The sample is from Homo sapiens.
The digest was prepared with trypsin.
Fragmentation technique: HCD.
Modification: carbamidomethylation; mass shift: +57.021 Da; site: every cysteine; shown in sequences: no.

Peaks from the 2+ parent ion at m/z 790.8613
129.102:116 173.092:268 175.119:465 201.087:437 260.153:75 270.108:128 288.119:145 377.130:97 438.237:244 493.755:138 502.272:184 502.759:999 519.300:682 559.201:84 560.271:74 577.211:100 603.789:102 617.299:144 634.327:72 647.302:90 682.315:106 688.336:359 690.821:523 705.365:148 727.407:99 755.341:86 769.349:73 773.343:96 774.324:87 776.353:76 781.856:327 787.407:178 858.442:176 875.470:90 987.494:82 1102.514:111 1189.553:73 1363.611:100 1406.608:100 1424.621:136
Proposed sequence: AESSSDEAVADTSRR
Match confidence: 99%
Mods: none
Formula: C60H101N21O29
Precursor error: +0.4 ppm
From protein: Laminin subunit alpha-4 (LAMA4, Q16363)
Organism: Homo sapiens
Measured neutral mass: 1579.708 Da
Fragment matches:
a2: 173.092
y1: 175.119
b2: 201.087
b3-H2O: 270.108
b3: 288.119
internal-SSSD: 377.130
y8++: 438.237
y9-H2O++: 493.755
y4-NH3: 502.272
y9++: 502.759
y4: 519.300
b6-H2O: 559.201
y10++: 560.271
b6: 577.211
y11++: 603.789
y5-NH3: 617.299
y5: 634.327
y12++: 647.302
y6-NH3: 688.336
y13++: 690.821
y6: 705.365
y14++: 755.341
p-H2O++: 781.856
y7-NH3: 787.407
y8-NH3: 858.442
y8: 875.470
y9-NH3: 987.494
y10-NH3: 1102.514
y11-NH3: 1189.553
y13-NH3: 1363.611
b14: 1406.608